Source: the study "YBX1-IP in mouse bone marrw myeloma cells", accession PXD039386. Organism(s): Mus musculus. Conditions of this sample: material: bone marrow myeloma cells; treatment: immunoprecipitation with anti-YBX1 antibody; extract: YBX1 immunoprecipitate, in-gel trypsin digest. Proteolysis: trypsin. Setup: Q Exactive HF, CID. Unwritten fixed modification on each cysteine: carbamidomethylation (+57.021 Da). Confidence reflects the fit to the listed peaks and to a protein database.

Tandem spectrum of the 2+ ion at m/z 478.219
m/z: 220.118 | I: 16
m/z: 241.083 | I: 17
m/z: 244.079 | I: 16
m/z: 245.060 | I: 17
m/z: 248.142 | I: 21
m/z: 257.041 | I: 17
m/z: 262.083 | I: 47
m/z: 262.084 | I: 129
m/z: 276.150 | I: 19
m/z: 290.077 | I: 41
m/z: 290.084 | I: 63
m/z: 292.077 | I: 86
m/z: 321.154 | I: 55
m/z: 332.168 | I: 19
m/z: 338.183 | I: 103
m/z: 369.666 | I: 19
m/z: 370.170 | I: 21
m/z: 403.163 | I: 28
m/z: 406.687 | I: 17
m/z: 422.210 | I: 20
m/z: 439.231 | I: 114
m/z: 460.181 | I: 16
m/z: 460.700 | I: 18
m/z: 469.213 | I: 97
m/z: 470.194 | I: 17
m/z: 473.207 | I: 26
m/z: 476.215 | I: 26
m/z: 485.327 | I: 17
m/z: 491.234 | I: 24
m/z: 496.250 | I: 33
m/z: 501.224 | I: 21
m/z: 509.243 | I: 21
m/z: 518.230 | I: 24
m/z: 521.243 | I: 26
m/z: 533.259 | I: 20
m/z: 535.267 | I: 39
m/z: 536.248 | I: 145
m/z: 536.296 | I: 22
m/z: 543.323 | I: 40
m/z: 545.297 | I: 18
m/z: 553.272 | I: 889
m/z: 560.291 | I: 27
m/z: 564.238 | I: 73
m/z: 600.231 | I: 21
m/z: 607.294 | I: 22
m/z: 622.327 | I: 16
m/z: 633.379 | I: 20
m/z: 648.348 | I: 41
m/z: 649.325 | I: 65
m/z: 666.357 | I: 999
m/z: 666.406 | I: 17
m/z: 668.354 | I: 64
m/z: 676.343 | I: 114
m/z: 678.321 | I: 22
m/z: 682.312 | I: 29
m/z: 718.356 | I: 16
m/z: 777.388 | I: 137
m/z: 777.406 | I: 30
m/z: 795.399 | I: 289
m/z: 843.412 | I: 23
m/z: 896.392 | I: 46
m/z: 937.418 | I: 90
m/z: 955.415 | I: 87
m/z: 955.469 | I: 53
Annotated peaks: y2+ +YR = 338.18; y3+ +T = 439.23; y4+ +N = 553.27; y5+ +I = 666.36; y6+ +E = 795.40; b2+ +CE = 290.08; b3+ +I = 403.16; y2-NH3+ = 321.15; y4-H2O+ = 535.27; y4-NH3+ = 536.25; y5-H2O+ = 648.35; y5-NH3+ = 649.33; y6-H2O+ = 777.39; a2+ = 262.08; parent-H2O++ = 469.21
ID: CEINTYR
Confidence: 99%
Modified residues: only the fixed ones
Explained intensity: 67%
Bond coverage: 5 of 6
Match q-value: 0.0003
Precursor neutral mass: 954.423 Da